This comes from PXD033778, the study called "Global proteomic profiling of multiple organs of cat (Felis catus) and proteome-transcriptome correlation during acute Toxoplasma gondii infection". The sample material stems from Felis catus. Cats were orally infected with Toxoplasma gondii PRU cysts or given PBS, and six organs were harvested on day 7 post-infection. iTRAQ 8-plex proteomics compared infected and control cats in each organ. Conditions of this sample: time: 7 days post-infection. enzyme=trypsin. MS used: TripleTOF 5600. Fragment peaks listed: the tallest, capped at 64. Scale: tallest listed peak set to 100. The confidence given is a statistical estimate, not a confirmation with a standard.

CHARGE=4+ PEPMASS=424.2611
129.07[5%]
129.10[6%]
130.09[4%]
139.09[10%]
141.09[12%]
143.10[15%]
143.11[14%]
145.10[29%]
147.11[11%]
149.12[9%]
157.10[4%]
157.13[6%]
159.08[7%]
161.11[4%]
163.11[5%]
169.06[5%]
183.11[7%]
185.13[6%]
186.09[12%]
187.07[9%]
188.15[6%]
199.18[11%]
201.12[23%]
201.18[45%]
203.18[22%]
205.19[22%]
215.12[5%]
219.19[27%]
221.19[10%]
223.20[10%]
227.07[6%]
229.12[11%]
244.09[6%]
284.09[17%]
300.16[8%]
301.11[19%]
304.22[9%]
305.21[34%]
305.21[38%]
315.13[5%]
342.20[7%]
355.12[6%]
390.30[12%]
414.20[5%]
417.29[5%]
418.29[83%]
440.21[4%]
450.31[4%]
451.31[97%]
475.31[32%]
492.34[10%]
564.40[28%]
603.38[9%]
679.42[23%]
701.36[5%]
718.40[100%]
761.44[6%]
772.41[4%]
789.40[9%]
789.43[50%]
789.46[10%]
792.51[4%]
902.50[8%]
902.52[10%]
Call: (+304.21)-LGQDALLDLK(+304.21) 99%
PTMs: an iTRAQ 8-plex tag on the N-terminus and an iTRAQ 8-plex tag on K10 | Calculated monoisotopic mass: 1693.0235 Da | Matched intensity: 52% | Bonds covered: 9 of 9 | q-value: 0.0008 | From protein: Ig-like domain-containing protein (TAPBP, A0ABI8ACS0) | Location: 85-94 | Protein's organism: Felis catus | Order not shown by the fragments: none
Annotated peaks: b4 (718.40), y1 (451.31), b1 (418.29), b5 (789.43), tag ion (305.21), b2 (475.31), y2 (564.40), y3 (679.42), GQ internal (186.09), a1 (390.30), LD internal (229.12), b6 (902.52), b3 (603.38), DA internal (187.07), LLD internal (342.20), a5 (761.44), QD internal (244.09), b4-17 (701.36), b5-17 (772.41), y4 (792.51)